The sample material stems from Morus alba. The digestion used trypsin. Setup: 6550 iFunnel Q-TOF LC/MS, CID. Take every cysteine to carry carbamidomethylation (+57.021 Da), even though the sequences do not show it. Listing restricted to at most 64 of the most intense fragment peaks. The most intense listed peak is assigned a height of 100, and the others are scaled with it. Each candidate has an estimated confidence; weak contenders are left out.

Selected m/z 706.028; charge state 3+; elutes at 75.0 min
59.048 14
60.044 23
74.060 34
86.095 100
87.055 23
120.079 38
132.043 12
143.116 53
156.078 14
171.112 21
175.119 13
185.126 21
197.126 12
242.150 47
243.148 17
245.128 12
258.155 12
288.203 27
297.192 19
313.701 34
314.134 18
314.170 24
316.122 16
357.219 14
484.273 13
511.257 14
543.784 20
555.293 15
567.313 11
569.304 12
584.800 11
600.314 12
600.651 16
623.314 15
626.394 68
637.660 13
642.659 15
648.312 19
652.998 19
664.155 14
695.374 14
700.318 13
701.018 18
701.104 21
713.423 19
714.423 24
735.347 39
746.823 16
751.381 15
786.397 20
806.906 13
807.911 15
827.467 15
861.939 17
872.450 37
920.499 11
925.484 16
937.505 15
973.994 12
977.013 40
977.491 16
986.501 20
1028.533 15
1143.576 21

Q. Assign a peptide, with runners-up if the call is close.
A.
1. GIAMLEASVTDSNNSPLQLR, 99%

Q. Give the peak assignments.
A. immonium S (60.044), immonium T (74.060), immonium L/I (86.095), immonium N (87.055), a2 (143.116), b2 (171.112), y1 (175.119), b3 (242.150), y2 (288.203), y5^2 (313.701), internal LEA (314.170), internal SNN (316.122), y6^2 (357.219), y5 (626.394), y6 (713.423), y14^2 (751.381), y15-18^2 (806.906), y7 (827.467), b9 (872.450), y9 (1028.533), y10 (1143.576)

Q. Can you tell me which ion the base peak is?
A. For m/z 86.095, the assignment is immonium L/I: the immonium ion of leucine or isoleucine.

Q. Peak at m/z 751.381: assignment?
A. m/z 751.381 is labelled y14^2, which refers to the last 14 residues (ASVTDSNNSPLQLR), charge 2+.

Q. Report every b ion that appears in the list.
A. b2, b3 and b9.

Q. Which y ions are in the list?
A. y1, y2, y5, y6, y7, y9, y10 and y14.